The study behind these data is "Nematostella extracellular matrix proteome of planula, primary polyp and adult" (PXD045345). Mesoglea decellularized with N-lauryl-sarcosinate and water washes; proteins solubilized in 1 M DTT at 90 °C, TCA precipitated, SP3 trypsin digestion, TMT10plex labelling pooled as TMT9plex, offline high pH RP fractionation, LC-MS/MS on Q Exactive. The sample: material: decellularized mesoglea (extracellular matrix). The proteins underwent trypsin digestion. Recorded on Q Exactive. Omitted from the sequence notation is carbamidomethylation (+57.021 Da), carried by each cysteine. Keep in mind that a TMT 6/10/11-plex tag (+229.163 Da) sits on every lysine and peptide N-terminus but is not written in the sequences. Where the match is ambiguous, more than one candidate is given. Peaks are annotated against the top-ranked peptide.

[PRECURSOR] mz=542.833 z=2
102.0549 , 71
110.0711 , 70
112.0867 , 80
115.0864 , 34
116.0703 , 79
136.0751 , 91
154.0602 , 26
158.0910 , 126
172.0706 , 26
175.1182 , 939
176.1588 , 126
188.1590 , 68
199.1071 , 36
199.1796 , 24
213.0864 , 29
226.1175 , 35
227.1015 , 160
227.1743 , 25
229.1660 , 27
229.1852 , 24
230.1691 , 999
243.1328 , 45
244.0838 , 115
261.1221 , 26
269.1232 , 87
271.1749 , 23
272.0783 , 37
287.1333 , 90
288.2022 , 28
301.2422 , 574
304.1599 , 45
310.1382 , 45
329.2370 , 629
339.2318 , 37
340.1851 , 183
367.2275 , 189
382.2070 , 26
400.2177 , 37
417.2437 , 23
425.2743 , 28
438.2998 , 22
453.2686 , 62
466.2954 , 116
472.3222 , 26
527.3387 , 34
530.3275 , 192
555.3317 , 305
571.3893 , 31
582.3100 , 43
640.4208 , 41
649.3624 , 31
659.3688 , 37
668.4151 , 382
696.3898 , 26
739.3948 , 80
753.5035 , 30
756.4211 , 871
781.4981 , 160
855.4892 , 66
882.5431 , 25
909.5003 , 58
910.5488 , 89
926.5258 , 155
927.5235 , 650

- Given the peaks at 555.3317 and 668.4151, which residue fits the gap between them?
  The gap is 113.0834, which matches leucine or isoleucine (L/I), residue mass 113.0841.

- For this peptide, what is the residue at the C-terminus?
  R = arginine.

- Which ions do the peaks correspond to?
  - 230.1691: cleaved tag
- 175.1182: y1
- 756.4211: y6
- 329.2370: b1
- 301.2422: a1
- 668.4151: b4
- 555.3317: b3
- 530.3275: y4
- 340.1851: internal PEL
- 227.1015: internal PE
- 781.4981: b5
- 158.0910: y1-NH3
- 287.1333: y2-NH3
- 910.5488: b6
- 739.3948: y6-NH3
- 112.0867: imm R-NH3
- 102.0549: imm E
- 453.2686: internal PELL
- 243.1328: internal EL
- 304.1599: y2
- 582.3100: internal PELLE
- 640.4208: a4
- 400.2177: y3-NH3
- 659.3688: y5
- 199.1071: internal PE-CO
- 527.3387: a3
- 753.5035: a5
- 882.5431: a6
- 227.1743: internal LL
- 199.1796: internal LL-CO
- 417.2437: y3

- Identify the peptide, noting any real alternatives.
  VPELLER
Certainty: very high, 99%

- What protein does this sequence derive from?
  Transmembrane protein 214 (NEMVEDRAFT_v1g244785, A7SEU8), residues 619 to 625.

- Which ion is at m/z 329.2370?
  m/z 329.2370 is b1: the first residue (V), charge 1+.

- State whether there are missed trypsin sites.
  None were missed.

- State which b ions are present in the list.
  b1, b3, b4, b5 and b6.